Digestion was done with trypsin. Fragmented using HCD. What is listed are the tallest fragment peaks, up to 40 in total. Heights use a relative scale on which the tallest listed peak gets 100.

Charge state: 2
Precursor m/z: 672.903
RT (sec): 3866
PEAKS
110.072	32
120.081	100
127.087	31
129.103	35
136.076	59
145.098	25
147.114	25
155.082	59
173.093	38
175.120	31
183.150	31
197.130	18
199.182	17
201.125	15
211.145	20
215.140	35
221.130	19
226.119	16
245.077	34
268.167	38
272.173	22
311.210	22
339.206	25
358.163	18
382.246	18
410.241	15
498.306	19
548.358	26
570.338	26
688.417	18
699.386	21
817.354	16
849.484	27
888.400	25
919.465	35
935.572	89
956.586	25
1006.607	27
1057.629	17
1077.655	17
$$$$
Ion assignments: 110.072 (imm(H)); 127.087 (a_2); 129.103 (y_1-H2O); 147.114 (y_1); 155.082 (b_2); 268.167 (b_3); 311.210 (a_4); 339.206 (b_4); 382.246 (a_5); 410.241 (b_5); 498.306 (y_4); 688.417 (internal-PVLQHL); 935.572 (y_8); 1006.607 (y_9); 1077.655 (y_10)
Candidate peptides:
- GPLAAPVLQHLTK, probability 99%
PTMs: none
Elemental formula: C62H105N17O16
Theoretical neutral mass: 1343.7925 Da
Matched intensity: 40%
Termini: one end was not made by the enzyme
Stretches of unproven order: G1-P2, P6-Q9, H10-T12